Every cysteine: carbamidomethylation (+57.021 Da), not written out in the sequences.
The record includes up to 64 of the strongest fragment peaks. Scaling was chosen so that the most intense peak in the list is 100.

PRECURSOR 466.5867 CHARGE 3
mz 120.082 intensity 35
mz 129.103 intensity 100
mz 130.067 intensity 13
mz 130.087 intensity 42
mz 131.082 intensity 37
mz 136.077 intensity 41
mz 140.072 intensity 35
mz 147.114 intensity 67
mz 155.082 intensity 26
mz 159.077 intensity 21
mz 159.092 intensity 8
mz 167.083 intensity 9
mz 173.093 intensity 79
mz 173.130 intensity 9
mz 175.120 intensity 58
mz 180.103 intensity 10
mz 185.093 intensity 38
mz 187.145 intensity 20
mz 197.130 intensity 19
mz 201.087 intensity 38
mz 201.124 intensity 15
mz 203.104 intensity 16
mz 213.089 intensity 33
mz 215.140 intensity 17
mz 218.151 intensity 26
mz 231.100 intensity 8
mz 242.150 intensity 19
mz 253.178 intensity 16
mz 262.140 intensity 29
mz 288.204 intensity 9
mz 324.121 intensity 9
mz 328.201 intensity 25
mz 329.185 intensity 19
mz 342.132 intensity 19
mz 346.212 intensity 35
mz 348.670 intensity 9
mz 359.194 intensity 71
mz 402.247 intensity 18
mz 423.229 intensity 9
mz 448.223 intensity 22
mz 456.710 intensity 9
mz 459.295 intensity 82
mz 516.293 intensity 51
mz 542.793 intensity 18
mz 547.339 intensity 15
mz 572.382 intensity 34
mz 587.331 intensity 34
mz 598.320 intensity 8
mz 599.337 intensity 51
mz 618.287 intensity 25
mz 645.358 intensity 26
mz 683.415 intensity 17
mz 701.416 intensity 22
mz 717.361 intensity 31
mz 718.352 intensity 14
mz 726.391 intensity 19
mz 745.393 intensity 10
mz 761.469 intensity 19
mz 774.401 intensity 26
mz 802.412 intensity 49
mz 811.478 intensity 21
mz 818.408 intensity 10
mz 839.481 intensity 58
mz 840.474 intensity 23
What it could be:
#1 AEIGRPSSLQPDK 99%
Modified residues: none
Theoretical neutral mass: 1396.7310 Da
Error: +5.2 ppm
Explained intensity: 31%
Neutral mass: 1396.738 Da
Peak identities: 129.103 is y1-H2O, 130.087 is y1-NH3, 147.114 is y1, 173.093 is a2, 180.103 is y3 2+, 201.087 is b2, 262.140 is y2, 329.185 is int(SLQ), 359.194 is y3, 542.793 is y10 2+, 599.337 is y11 2+, 774.401 is y7

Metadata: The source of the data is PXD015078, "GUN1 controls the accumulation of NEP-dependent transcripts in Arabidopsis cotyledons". Sample: Arabidopsis thaliana. Soluble proteins from ground 6 DAS seedlings in HEPES buffer, short SDS-PAGE, in-gel trypsin digestion; nanoLC on a 40 cm C18 column, 60 min gradient, Q Exactive HF DDA (top 30). The sample: strain: Col-0; genotype: wild type; material: seedlings (cotyledons); treatment: lincomycin; time: 6 days after sowing; extract: soluble protein fraction. The enzyme used for digestion was trypsin.